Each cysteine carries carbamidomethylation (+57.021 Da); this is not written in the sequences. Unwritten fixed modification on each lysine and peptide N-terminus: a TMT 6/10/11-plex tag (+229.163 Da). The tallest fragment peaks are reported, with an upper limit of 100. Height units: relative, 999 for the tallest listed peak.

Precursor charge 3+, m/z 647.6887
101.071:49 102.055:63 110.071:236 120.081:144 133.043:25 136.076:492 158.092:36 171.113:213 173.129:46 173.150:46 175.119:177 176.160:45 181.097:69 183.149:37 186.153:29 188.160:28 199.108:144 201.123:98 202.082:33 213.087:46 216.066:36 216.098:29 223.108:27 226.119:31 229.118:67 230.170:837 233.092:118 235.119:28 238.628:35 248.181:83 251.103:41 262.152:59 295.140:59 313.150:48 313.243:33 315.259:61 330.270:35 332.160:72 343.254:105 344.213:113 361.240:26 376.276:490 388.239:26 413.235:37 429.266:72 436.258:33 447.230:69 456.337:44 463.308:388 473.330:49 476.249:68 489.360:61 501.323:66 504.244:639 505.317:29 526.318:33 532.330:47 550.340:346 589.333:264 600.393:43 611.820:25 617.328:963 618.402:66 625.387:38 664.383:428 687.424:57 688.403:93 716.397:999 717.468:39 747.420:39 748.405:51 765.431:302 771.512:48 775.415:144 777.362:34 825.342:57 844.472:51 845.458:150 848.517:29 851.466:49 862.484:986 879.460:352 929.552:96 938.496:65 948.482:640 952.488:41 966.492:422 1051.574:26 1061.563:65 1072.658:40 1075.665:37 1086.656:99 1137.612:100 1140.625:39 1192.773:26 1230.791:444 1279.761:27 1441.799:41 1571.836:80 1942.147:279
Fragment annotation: 376.276 y1, 463.308 y2, 550.340 y3, 664.383 y4, 765.431 y5, 862.484 y6, 344.213 b1, 504.244 b2, 617.328 b3, 716.397 b4, 879.460 b5, 966.492 b6, 532.330 y3-H2O, 747.420 y5-H2O, 748.405 y5-NH3, 844.472 y6-H2O, 845.458 y6-NH3, 948.482 b6-H2O, 1061.563 b7-H2O, 476.249 a2, 589.333 a3, 688.403 a4, 851.466 a5, 938.496 a6, 171.113 int. PT-CO, 173.129 int. SI-CO, 181.097 int. PT-H2O, 199.108 int. PT, 201.123 int. SI, 202.082 int. NS, 216.098 int. TN, 223.108 int. YS-CO, 233.092 int. YS-H2O, 251.103 int. YS, 295.140 int. PTN-H2O, 313.150 int. PTN, 133.043 immonium C(cam), 136.076 immonium Y, 230.170 whole tag
Best match: NCLVYSIPTNSSK, confident, 99%
Mods: only the fixed ones
Theoretical neutral mass: 1940.0443 Da
Matched intensity: 72%
Bond coverage: 12 of 12
Species: Homo sapiens
Precursor neutral mass: 1940.044 Da

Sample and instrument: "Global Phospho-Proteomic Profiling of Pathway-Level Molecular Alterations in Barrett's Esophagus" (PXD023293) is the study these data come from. Source organism: Homo sapiens. Experimental condition: material: esophageal biopsy; multiplexed: Barrett's esophagus, paired adjacent normal and non-Barrett's control biopsies. Protease for the digest: trypsin. Run on Q Exactive HF-X. Fragment m/z values are singly charged equivalents where a charge could be assigned, and as recorded otherwise.